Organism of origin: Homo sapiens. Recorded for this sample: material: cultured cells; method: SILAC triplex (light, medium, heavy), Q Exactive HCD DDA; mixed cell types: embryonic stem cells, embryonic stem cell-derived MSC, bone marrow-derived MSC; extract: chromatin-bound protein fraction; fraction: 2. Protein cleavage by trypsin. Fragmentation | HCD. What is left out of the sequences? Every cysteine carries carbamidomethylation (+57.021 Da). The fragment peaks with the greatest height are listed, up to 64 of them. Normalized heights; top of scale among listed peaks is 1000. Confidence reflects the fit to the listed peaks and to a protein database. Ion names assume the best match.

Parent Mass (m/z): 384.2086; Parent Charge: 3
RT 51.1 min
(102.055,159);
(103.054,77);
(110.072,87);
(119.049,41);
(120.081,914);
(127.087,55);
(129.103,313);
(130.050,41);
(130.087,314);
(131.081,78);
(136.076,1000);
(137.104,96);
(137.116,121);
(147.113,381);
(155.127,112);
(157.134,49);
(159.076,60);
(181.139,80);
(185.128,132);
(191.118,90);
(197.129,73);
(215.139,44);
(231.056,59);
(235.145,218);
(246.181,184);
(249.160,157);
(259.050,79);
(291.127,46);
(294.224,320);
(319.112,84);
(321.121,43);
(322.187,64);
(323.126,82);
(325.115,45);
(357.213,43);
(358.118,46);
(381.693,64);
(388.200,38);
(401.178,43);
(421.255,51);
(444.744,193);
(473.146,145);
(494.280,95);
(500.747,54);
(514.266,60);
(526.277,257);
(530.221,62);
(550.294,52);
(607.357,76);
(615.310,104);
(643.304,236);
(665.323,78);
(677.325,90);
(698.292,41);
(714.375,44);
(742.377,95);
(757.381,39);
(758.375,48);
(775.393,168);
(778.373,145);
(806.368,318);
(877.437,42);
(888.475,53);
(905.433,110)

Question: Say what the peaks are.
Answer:
ion	m/z
y1	147.113
y2	246.181
y6	775.393
y6^2+	388.200
y7	888.475
y7^2+	444.744
y8^2+	526.277
b7	905.433
y1-18	129.103
y1-17	130.087
y3-18	357.213
y6-18	757.381
b5-18^2+	322.187
b6-18	758.375
a2	235.145
a7	877.437
internal ERD	401.178
internal ERDE	530.221
imm(E)	102.055
imm(Y)	136.076

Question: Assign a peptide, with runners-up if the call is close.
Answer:
1) VYIERDEVK 99%

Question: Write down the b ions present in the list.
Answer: b7.

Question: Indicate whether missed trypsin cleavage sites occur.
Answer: 1 altogether: after R5.

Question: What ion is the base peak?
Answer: The ion at m/z 136.076 is imm(Y), corresponding to the immonium ion of tyrosine.